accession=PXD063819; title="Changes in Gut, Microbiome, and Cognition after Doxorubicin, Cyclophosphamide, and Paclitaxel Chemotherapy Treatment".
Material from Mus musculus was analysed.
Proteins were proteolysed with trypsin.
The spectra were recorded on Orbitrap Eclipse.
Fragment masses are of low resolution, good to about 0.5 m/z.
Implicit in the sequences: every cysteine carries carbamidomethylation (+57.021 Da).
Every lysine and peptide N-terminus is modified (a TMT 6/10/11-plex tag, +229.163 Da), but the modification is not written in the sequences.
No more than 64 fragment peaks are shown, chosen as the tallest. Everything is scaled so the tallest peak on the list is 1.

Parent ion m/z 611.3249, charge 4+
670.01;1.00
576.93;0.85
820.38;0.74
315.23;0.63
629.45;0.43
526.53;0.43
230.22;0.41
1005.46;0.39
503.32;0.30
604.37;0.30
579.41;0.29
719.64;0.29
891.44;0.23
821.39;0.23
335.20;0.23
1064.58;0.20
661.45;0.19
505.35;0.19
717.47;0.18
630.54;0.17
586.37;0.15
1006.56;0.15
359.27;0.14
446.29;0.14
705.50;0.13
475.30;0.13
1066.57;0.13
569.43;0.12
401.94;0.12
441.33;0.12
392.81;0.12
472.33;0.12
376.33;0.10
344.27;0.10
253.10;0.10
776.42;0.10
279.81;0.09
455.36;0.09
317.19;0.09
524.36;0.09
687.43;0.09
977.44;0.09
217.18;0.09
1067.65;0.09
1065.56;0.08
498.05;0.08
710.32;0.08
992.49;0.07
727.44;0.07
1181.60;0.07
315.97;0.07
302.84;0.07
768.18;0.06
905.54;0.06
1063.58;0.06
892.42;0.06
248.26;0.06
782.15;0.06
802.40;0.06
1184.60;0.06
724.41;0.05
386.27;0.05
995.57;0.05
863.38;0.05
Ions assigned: b4++ (302.84), y3++ (315.23), b1 (359.27), b2 (446.29), a3 (475.30), y6++ (498.05), b3 (503.32), y7++ (526.53), y8++ (576.93), b4-H2O (586.37), b4 (604.37), y3 (629.45), y3 13C (630.54), y9++ (670.01), b5-H2O or b11-H2O++ (687.43), b5 (705.50), y10++ (719.64), y4-NH3 (727.44), y11++ (776.42), b6-H2O (802.40), b6 (820.38), b6 13C (821.39), b7 (891.44), b7 13C (892.42), b8 (1005.46), b8 13C (1006.56)
Candidate: ESGTTDANVWTGLHDPKR (very high)
PTMs: only the fixed ones
Elemental formula: C100[13C]8H170N28[15N]2O34
Calculated monoisotopic mass: 2441.2705 Da
Precursor mass error: +0.0 ppm
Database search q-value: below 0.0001
Taxon: Mus musculus
Observed mass: 2441.270 Da
Residues whose order the peaks leave open: L13-D15, P16-R18